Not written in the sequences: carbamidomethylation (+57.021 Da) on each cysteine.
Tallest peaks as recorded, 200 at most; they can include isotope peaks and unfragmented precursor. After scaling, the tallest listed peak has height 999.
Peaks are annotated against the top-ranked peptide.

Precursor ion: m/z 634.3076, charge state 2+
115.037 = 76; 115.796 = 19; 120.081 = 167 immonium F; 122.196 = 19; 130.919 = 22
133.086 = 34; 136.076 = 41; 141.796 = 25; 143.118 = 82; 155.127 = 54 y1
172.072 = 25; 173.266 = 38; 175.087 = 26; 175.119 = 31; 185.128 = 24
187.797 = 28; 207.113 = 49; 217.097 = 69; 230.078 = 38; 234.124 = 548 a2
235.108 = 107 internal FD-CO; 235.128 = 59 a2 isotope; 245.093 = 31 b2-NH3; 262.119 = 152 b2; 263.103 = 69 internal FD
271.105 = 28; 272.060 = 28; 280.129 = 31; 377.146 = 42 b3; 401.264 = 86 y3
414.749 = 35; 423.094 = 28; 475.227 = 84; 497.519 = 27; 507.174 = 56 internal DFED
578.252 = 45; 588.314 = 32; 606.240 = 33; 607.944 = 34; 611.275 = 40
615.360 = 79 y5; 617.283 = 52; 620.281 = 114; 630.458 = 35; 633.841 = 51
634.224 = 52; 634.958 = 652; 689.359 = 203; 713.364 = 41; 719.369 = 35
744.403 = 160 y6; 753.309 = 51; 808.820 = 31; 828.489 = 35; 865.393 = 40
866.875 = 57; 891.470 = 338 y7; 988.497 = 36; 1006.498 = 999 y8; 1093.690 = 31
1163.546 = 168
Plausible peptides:
- NFDFEDVFVK[Label:13C(6)15N(2)] (confidence 0.99)
Matched intensity: 51%
Protein's organism: Homo sapiens

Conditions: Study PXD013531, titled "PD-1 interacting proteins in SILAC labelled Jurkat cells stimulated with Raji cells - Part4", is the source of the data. Species of origin: Homo sapiens. The sample: strain: Jurkat T cells with heavy-labelled Raji B cells; material: PD-1-OST affinity-purified complexes from cell lysate; extract: Strep-Tactin affinity purification. Cleavage enzyme: trypsin. Acquired on Orbitrap Fusion Lumos. Where isotope peaks gave a fragment's charge, it was converted to its singly charged m/z.